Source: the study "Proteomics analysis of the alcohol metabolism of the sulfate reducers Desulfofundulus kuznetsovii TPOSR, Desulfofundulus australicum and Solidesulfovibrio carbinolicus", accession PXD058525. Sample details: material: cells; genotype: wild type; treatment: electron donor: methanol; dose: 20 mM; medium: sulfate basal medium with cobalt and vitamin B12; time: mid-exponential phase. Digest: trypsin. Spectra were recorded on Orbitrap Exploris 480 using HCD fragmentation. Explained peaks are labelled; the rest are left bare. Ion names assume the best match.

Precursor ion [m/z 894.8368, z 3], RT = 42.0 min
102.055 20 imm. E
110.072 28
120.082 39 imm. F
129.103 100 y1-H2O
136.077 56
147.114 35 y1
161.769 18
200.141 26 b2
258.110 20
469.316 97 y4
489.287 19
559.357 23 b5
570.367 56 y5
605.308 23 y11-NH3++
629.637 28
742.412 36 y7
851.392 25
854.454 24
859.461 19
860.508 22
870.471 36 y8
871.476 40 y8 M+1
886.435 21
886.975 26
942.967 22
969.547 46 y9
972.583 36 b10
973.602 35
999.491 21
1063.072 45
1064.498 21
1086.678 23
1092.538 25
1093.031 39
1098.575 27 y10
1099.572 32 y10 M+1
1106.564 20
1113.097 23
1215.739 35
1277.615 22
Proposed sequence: KAFLVGAATIIELEQEVQGDTPPKK
Estimated confidence: good
Molecular formula: C121H200N30O38
Precursor error: +9.2 ppm
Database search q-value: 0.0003
Observed mass: 2681.489 Da
Order taken from the database: K1-A2, F3-V5, G6-I10, I11-Q15, G19-D20, P22-K24